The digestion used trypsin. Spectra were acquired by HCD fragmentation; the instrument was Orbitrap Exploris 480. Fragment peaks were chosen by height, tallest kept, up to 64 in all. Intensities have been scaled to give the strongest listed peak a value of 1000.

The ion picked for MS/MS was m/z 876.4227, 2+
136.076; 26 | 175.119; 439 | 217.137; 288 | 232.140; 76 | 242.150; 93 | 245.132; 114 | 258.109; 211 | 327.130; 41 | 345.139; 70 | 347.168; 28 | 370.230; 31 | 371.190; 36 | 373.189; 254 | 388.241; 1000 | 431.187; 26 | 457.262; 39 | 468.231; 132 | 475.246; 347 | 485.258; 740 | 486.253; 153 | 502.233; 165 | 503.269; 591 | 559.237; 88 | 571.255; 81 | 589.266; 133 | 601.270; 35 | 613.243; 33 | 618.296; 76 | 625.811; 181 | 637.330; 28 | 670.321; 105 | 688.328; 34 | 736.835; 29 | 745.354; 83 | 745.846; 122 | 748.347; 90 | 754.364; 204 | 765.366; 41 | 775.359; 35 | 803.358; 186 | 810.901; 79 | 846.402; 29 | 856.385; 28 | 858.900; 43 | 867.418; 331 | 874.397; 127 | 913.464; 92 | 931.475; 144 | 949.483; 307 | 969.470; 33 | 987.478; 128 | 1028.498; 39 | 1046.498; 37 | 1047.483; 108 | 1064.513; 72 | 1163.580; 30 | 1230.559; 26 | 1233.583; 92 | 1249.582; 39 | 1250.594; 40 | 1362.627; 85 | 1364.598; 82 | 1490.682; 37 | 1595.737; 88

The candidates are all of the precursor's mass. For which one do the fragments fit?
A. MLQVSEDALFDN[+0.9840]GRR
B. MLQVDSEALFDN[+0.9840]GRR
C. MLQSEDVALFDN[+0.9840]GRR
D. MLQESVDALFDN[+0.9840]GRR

Choice D, MLQESVDALFDN[+0.9840]GRR. Matched b and y ions stand at 18 for A, 16 for B, 18 for C and 22 for D.

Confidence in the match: secure
Fragment ions:
175.119	y1
388.241	y3
503.269	y4
618.296	y5
765.366	y6
949.483	y8
475.246	y8^2
1064.513	y9
1163.580	y10
625.811	y11^2
754.364	y13^2
810.901	y14^2
245.132	b2
373.189	b3
502.233	b4
589.266	b5
688.328	b6
803.358	b7
874.397	b8
987.478	b9
1249.582	b11
1364.598	b12
370.230	y3-H2O
485.258	y4-H2O
601.270	y5-NH3
931.475	y8-H2O
1046.498	y9-H2O
1047.483	y9-NH3
1233.583	y11-NH3
1362.627	y12-NH3
1490.682	y13-NH3
745.354	y13-H2O^2
745.846	y13-NH3^2
571.255	b5-H2O
670.321	b6-H2O
856.385	b8-H2O
969.470	b9-H2O
217.137	a2
846.402	a8
867.418	precursor-H2O^2
242.150	internal LQ
258.109	internal QE
327.130	internal QES-H2O
345.139	internal QES
371.190	internal LQE
1250.594	b11 isotope